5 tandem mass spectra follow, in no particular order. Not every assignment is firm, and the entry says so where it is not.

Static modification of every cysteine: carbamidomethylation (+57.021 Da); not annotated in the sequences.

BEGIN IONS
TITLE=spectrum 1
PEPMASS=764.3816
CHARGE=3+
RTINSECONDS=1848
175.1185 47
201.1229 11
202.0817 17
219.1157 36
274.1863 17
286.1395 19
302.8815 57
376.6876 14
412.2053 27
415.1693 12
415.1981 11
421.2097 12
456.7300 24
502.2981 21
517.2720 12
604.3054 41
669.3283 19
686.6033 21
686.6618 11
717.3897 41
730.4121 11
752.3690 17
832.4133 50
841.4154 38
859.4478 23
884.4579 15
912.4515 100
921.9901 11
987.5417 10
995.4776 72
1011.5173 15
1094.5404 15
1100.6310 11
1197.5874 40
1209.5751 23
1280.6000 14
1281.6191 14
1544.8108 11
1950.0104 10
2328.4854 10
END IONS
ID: [Delta:H(2)C(2)]-RGTGGVDTAAVADVYDISNIDR
P(correct): 65%
Next best: none in contention
Assigned peaks: 175.12 (y1), 201.12 (internal IS), 202.08 (internal SN), 219.12 (b5-H2O^2+), 286.14 (internal VAD), 376.69 (b8-H2O^2+), 412.21 (b9-H2O^2+), 421.21 (b9^2+), 456.73 (b10^2+), 517.27 (y4), 604.31 (y5), 669.33 (b7), 717.39 (y6), 752.37 (b8-H2O), 832.41 (y7), 841.42 (b9), 884.46 (a10), 912.45 (b10), 995.48 (y8), 1011.52 (b11), 1094.54 (y9), 1197.59 (b13), 1209.58 (y10), 1280.60 (y11)

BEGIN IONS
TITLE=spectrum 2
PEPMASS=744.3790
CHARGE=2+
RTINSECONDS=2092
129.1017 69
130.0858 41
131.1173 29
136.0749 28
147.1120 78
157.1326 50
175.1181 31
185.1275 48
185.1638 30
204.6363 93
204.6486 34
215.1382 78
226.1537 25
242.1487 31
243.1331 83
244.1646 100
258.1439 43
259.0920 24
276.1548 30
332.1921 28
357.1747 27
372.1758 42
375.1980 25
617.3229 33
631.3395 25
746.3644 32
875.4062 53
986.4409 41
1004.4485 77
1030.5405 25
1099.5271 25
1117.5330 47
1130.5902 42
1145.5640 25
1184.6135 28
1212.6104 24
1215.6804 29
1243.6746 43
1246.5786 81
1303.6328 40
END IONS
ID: LASADIETYLLEK with a sodium ion in place of a proton (+21.982 Da) (unlocalised)
P(correct): 90%
Next best: none in contention
Assigned peaks: 129.10 (y1-H2O), 130.09 (y1-NH3), 136.07 (imm Y), 147.11 (y1), 157.13 (a2), 185.13 (b2), 244.16 (a3), 258.14 (y2-H2O), 276.15 (y2), 986.44 (b9), 1030.54 (y8), 1099.53 (b10), 1145.56 (y9), 1184.61 (a11), 1212.61 (b11), 1303.63 (y11)

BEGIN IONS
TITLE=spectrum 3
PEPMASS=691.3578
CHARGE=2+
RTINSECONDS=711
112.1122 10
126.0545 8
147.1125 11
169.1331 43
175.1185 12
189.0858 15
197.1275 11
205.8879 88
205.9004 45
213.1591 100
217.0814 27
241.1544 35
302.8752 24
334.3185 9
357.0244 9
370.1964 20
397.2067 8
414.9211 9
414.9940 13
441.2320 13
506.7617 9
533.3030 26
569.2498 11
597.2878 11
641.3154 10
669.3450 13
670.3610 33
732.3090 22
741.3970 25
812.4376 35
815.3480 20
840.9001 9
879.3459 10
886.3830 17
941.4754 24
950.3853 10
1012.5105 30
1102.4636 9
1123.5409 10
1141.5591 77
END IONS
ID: [Delta:H(2)C(2)]-TIEAEAAHGTVTR
P(correct): 60%
Next best: none in contention
Assigned peaks: 175.12 (y1), 213.16 (a2), 241.15 (b2), 370.20 (b3), 441.23 (b4), 506.76 (y10^2+), 533.30 (y5), 641.32 (b6), 670.36 (y6), 741.40 (y7), 812.44 (y8), 941.48 (y9), 1012.51 (y10), 1123.54 (y11-H2O), 1141.56 (y11)

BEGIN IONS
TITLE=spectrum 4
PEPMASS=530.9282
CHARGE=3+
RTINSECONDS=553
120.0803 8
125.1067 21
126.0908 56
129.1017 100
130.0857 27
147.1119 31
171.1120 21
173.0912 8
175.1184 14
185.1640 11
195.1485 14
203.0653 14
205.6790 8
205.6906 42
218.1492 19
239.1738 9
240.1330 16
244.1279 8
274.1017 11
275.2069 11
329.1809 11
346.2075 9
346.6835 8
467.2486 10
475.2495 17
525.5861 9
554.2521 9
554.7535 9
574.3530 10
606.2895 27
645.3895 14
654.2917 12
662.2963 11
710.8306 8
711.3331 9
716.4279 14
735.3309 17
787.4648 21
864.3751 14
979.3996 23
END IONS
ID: [Acetyl]-KLAEKDEEMEQAK
P(correct): 90%
Next best: none in contention
Error: +1.3 ppm | Bond coverage: 11 of 12
Assigned peaks: 129.10 (y1-H2O), 130.09 (y1-NH3), 147.11 (y1), 171.11 (b1), 218.15 (y2), 329.18 (y3-NH3), 346.21 (y3), 467.25 (b4-NH3), 475.25 (y4), 554.25 (y9^2+), 554.75 (y9^2+ isotope), 606.29 (y5), 654.29 (y11^2+), 710.83 (y12^2+), 711.33 (y12^2+ isotope), 735.33 (y6), 864.38 (y7), 979.40 (y8)

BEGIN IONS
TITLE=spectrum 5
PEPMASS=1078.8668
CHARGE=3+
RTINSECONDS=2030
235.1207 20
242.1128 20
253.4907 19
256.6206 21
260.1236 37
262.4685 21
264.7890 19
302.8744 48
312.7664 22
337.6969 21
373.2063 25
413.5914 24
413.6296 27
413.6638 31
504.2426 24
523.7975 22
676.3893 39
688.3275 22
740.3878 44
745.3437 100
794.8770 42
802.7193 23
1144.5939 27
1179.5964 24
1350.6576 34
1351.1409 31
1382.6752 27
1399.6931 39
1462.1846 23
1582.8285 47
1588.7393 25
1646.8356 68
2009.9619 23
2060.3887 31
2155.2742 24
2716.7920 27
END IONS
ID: TTGIVLDSGDGVTHNVPIYEGYALPHAIM[Oxidation]R with a sodium ion in place of a proton (+21.982 Da) (unlocalised)
P(correct): 35%
Next best: none in contention
Assigned peaks: 242.11 (b3-H2O), 260.12 (b3), 373.21 (b4), 676.39 (y6-CH4SO), 688.33 (b14^2+), 740.39 (y6), 745.34 (b15^2+), 794.88 (b16^2+), 1144.59 (y10), 1582.83 (y14-CH4SO), 1588.74 (b16), 1646.84 (y14)

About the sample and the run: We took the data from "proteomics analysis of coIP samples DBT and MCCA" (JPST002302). Material from Mus musculus was analysed. The enzyme used for digestion was trypsin. The measurements used Q Exactive as the mass spectrometer and HCD for fragmentation.